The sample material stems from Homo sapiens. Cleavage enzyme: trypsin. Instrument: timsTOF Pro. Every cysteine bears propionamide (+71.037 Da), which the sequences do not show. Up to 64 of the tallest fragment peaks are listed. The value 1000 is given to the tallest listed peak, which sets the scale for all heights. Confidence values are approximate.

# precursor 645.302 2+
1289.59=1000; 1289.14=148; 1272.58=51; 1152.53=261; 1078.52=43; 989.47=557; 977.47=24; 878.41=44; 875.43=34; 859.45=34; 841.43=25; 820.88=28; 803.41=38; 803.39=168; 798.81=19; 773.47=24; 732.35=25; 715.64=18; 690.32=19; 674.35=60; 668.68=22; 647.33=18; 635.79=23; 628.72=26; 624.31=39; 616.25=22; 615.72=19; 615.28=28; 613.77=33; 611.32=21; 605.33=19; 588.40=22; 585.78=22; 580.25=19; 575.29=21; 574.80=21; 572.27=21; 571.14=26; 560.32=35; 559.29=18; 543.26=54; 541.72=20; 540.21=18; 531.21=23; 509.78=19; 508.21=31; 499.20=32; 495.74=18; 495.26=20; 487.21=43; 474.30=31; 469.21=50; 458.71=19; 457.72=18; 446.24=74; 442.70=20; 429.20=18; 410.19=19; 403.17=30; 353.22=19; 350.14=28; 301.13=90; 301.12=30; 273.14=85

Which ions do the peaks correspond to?
ion	m/z
p	1289.59
y8	989.47
y9	1152.53
y7	803.39
b2	301.13
a2	273.14
y4	446.24
y6	674.35
b3-18	469.21
b3	487.21
b4	616.25
y5	575.29
y4-17	429.20

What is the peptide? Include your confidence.
1. HYWEVEVGDR - secure, 99%

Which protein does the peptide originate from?
E3 ubiquitin-protein ligase TRIM68 (TRIM68, Q6AZZ1), residues 358 to 367; number of other genes with the same peptide: 4.

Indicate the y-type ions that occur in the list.
y4, y5, y6, y7, y8 and y9.